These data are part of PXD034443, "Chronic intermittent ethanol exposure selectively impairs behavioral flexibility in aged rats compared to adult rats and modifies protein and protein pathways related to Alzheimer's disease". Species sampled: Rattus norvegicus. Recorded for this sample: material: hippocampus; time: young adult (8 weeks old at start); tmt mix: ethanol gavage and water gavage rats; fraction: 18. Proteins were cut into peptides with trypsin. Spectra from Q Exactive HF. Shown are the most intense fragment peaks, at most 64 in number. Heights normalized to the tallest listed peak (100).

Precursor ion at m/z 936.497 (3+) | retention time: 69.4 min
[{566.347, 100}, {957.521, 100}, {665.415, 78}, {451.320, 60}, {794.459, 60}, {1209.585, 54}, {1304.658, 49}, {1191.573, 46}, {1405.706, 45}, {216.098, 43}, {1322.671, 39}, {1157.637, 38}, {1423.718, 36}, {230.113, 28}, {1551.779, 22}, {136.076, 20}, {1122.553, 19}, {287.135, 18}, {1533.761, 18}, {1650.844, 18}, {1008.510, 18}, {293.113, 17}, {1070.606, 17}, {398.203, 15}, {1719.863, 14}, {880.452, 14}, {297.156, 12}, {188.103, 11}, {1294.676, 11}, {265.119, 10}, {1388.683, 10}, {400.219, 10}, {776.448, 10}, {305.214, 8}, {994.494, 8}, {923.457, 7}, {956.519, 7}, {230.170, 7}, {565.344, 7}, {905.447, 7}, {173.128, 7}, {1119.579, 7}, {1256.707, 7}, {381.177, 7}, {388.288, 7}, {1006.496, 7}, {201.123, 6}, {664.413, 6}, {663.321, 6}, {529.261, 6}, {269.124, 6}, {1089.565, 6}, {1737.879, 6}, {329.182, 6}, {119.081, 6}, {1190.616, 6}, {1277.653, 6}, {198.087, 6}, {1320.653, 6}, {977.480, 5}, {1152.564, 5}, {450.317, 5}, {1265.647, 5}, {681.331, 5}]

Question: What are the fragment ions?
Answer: 451.320: y1; 566.347: y2; 665.415: y3; 794.459: y4; 957.521: y5; 1070.606: y6; 1157.637: y7; 1256.707: y8; 216.098: b2; 287.135: b3; 400.219: b4; 529.261: b5; 880.452: b8; 1008.510: b9; 1122.553: b10; 1209.585: b11; 1322.671: b12; 1423.718: b13; 1551.779: b14; 1650.844: b15; 1737.879: b16; 776.448: y4-H2O; 198.087: b2-H2O; 269.124: b3-H2O; 1191.573: b11-H2O; 1304.658: b12-H2O; 1405.706: b13-H2O; 1533.761: b14-H2O; 1719.863: b16-H2O; 188.103: a2; 1294.676: a12; 173.128: internal SI-CO; 201.123: internal SI; 230.113: internal TQ; 265.119: internal YE-CO; 293.113: internal YE; 329.182: internal TQV; 136.076: imm. Y; 305.214: intact tag

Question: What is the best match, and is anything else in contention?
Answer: NTALETLHQNSITQVSIYEVDK(tmtpro), very high

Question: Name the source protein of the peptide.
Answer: Actin-related protein 2/3 complex subunit 1A (Arpc1a, Q99PD4), residues 316 to 337.

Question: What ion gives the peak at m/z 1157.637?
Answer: That peak, m/z 1157.637, is y7: the last 7 residues (SIYEVDK), charge 1+.